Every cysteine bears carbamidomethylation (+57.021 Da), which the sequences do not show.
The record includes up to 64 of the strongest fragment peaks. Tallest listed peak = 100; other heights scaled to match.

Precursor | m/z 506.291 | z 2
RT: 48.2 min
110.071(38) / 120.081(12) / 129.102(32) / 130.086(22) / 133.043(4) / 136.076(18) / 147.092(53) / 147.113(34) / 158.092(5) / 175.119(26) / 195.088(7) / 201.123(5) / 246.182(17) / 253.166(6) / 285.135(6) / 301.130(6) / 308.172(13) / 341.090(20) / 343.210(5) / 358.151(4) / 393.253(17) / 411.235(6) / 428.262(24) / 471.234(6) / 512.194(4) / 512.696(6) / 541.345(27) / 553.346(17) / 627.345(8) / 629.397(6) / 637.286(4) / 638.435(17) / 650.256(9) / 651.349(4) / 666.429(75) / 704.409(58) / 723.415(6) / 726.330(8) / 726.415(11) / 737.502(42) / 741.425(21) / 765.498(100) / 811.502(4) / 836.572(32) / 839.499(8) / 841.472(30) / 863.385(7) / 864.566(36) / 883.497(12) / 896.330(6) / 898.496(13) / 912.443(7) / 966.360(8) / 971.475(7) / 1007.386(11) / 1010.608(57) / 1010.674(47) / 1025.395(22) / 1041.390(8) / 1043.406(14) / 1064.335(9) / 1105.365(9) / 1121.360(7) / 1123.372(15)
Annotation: {"Imm-H": 110.071, "Imm-Y": 136.076, "y1-NH3": 158.092, "y1": 175.119, "b3": 308.172, "internal-GHY": 358.151, "y4-NH3": 411.235, "y4": 428.262, "b4": 471.234, "y5": 541.345, "y6": 704.409, "y7": 841.472, "y8": 898.496}
Best hit: LGHYLPGVR (confidence 99%)
Mods: none | Share of listed intensity explained: 23% | Bonds covered: 6 of 8

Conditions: Digest: trypsin. The spectra were recorded on Orbitrap Exploris 480.